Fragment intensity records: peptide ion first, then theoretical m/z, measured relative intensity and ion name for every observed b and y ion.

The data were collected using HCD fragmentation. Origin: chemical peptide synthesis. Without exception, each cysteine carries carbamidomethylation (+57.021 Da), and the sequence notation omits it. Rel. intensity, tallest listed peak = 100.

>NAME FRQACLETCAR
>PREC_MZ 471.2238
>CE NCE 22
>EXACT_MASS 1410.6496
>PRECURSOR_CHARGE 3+
| 质荷比 | 相对强度 | 归属 |
| ---: | ---: | ---: |
| 175.119 | 6 | y1 |
| 203.597 | 2 | y3 2+ |
| 246.156 | 8 | y2 |
| 252.140 | 3 | b4 2+ |
| 254.121 | 13 | y4 2+ |
| 304.177 | 3 | b2 |
| 332.155 | 38 | b5 2+ |
| 388.697 | 22 | b6 2+ |
| 406.187 | 21 | y3 |
| 432.235 | 6 | b3 |
| 453.219 | 20 | b7 2+ |
| 455.199 | 3 | y7 2+ |
| 503.272 | 21 | b4 |
| 503.742 | 5 | b8 2+ |
| 507.234 | 100 | y4 |
| 619.276 | 6 | b10 2+ |
| 636.277 | 73 | y5 |
| 663.303 | 50 | b5 |
| 749.361 | 23 | y6 |
| 776.387 | 23 | b6 |
| 905.430 | 7 | b7 |
| 909.392 | 2 | y7 |

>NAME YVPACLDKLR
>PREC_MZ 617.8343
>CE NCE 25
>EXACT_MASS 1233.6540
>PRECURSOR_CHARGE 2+
| 质荷比 | 相对强度 | 归属 |
| ---: | ---: | ---: |
| 263.139 | 7 | b2 |
| 416.298 | 2 | y3 |
| 486.768 | 100 | y8 2+ |
| 536.303 | 2 | y9 2+ |
| 804.440 | 2 | y6 |
| 875.477 | 1 | y7 |
| 972.530 | 20 | y8 |

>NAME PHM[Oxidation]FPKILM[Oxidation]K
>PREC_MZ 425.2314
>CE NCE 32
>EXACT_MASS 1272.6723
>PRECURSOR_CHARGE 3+
| 质荷比 | 相对强度 | 归属 |
| ---: | ---: | ---: |
| 147.113 | 37 | y1 |
| 191.581 | 2 | b3 2+ |
| 235.119 | 100 | b2 |
| 260.662 | 3 | y4 2+ |
| 265.115 | 3 | b4 2+ |
| 294.148 | 42 | y2 |
| 324.709 | 1 | y5 2+ |
| 373.236 | 23 | y6 2+ |
| 377.689 | 11 | b6 2+ |
| 382.154 | 25 | b3 |
| 407.232 | 42 | y3 |
| 434.231 | 19 | b7 2+ |
| 446.770 | 5 | y7 2+ |
| 490.773 | 10 | b8 2+ |
| 520.316 | 32 | y4 |
| 529.223 | 34 | b4 |
| 564.291 | 1 | b9 2+ |
| 588.817 | 41 | y9 2+ |
| 626.276 | 5 | b5 |
| 648.411 | 9 | y5 |
| 745.464 | 27 | y6 |
| 754.370 | 8 | b6 |
| 867.455 | 2 | b7 |
| 892.532 | 11 | y7 |
| 1039.568 | 4 | y8 |

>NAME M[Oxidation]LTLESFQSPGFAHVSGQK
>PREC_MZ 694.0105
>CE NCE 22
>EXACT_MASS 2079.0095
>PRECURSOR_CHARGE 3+
| 质荷比 | 相对强度 | 归属 |
| ---: | ---: | ---: |
| 261.127 | 44 | b2 |
| 362.174 | 16 | b3 |
| 419.225 | 3 | y4 |
| 475.258 | 6 | b4 |
| 514.270 | 25 | y10 2+ |
| 557.786 | 19 | y11 2+ |
| 604.301 | 9 | b5 |
| 621.815 | 6 | y12 2+ |
| 695.349 | 16 | y13 2+ |
| 738.865 | 41 | y14 2+ |
| 803.386 | 47 | y15 2+ |
| 859.928 | 50 | y16 2+ |
| 910.452 | 100 | y17 2+ |
| 966.994 | 6 | y18 2+ |
| 1027.532 | 16 | y10 |
| 1053.492 | 3 | b9 |
| 1114.564 | 6 | y11 |

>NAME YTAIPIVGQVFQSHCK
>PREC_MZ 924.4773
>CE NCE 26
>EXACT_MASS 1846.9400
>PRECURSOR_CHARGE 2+
| 质荷比 | 相对强度 | 归属 |
| ---: | ---: | ---: |
| 265.118 | 6 | b2 |
| 307.143 | 2 | y2 |
| 336.155 | 41 | b3 |
| 444.202 | 2 | y3 |
| 449.239 | 26 | b4 |
| 531.234 | 2 | y4 |
| 546.292 | 3 | b5 |
| 595.293 | 5 | y10 2+ |
| 659.293 | 2 | y5 |
| 700.361 | 100 | y12 2+ |
| 756.903 | 10 | y13 2+ |
| 758.445 | 5 | b7 |
| 792.422 | 6 | y14 2+ |
| 806.361 | 8 | y6 |
| 842.946 | 1 | y15 2+ |
| 905.430 | 4 | y7 |
| 1042.593 | 2 | b10 |
| 1090.510 | 28 | y9 |
| 1189.578 | 15 | y10 |
| 1302.662 | 2 | y11 |
| 1399.715 | 96 | y12 |

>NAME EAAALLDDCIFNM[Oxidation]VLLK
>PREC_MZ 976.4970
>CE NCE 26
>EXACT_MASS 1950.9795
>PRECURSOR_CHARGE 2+
| 质荷比 | 相对强度 | 归属 |
| ---: | ---: | ---: |
| 147.113 | 14 | y1 |
| 201.087 | 5 | b2 |
| 260.197 | 20 | y2 |
| 272.124 | 17 | b3 |
| 343.161 | 35 | b4 |
| 373.281 | 22 | y3 |
| 456.245 | 49 | b5 |
| 472.349 | 10 | y4 |
| 569.329 | 24 | b6 |
| 619.385 | 7 | y5 |
| 684.356 | 10 | b7 |
| 733.428 | 21 | y6 |
| 748.878 | 7 | y12 2+ |
| 799.383 | 6 | b8 |
| 805.420 | 13 | y13 2+ |
| 840.939 | 11 | y14 2+ |
| 876.457 | 8 | y15 2+ |
| 880.496 | 42 | y7 |
| 959.414 | 5 | b9 |
| 993.580 | 13 | y8 |
| 1072.498 | 7 | b10 |
| 1153.611 | 21 | y9 |
| 1219.566 | 5 | b11 |
| 1268.638 | 32 | y10 |
| 1333.609 | 2 | b12 |
| 1383.665 | 100 | y11 |
| 1480.645 | 4 | b13 |
| 1496.749 | 79 | y12 |
| 1579.713 | 6 | b14 |
| 1609.833 | 25 | y13 |
| 1680.870 | 5 | y14 |
| 1692.797 | 5 | b15 |
| 1751.907 | 1 | y15 |
| 1805.881 | 2 | b16 |

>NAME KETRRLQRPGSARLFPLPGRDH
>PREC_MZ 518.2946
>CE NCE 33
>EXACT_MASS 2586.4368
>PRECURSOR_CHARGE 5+
| 质荷比 | 相对强度 | 归属 |
| ---: | ---: | ---: |
| 156.077 | 30 | y1 |
| 291.143 | 15 | y5 2+ |
| 356.884 | 6 | b8 3+ |
| 515.294 | 100 | b4 |
| 581.279 | 55 | y5 |
| 669.729 | 3 | b17 3+ |

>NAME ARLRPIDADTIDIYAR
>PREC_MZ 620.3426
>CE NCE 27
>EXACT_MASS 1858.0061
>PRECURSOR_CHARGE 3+
| 质荷比 | 相对强度 | 归属 |
| ---: | ---: | ---: |
| 175.119 | 14 | y1 |
| 228.146 | 2 | b2 |
| 246.156 | 2 | y2 |
| 249.169 | 5 | b4 2+ |
| 354.237 | 2 | b6 2+ |
| 409.219 | 6 | y3 |
| 411.751 | 85 | b7 2+ |
| 447.269 | 3 | b8 2+ |
| 497.331 | 2 | b4 |
| 504.783 | 76 | b9 2+ |
| 522.303 | 49 | y4 |
| 555.307 | 5 | b10 2+ |
| 611.849 | 4 | b11 2+ |
| 637.330 | 23 | y5 |
| 669.362 | 100 | b12 2+ |
| 681.849 | 2 | y12 2+ |
| 725.904 | 14 | b13 2+ |
| 750.414 | 7 | y6 |
| 759.899 | 2 | y13 2+ |
| 807.436 | 10 | b14 2+ |
| 816.441 | 7 | y14 2+ |
| 842.954 | 10 | b15 2+ |
| 851.462 | 33 | y7 |
| 966.489 | 4 | y8 |
| 1037.526 | 24 | y9 |
| 1152.553 | 2 | y10 |
| 1362.690 | 2 | y12 |

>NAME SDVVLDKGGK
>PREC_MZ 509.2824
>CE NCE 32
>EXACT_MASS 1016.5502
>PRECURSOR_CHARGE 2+
| 质荷比 | 相对强度 | 归属 |
| ---: | ---: | ---: |
| 147.113 | 11 | y1 |
| 203.066 | 33 | b2 |
| 204.134 | 2 | y2 |
| 261.156 | 14 | y3 |
| 302.135 | 62 | b3 |
| 309.184 | 2 | y6 2+ |
| 358.719 | 12 | y7 2+ |
| 389.251 | 31 | y4 |
| 401.203 | 13 | b4 |
| 408.253 | 21 | y8 2+ |
| 465.766 | 7 | y9 2+ |
| 504.278 | 30 | y5 |
| 617.362 | 100 | y6 |
| 716.430 | 93 | y7 |
| 757.409 | 3 | b7 |
| 815.499 | 22 | y8 |
| 930.525 | 2 | y9 |

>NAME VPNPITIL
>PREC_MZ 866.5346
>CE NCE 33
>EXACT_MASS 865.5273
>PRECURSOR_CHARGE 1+
| 质荷比 | 相对强度 | 归属 |
| ---: | ---: | ---: |
| 197.128 | 41 | b2 |
| 311.171 | 79 | b3 |
| 408.224 | 74 | b4 |
| 521.308 | 100 | b5 |
| 556.370 | 77 | y5 |
| 622.356 | 49 | b6 |
| 735.440 | 29 | b7 |
| 767.466 | 22 | y7 |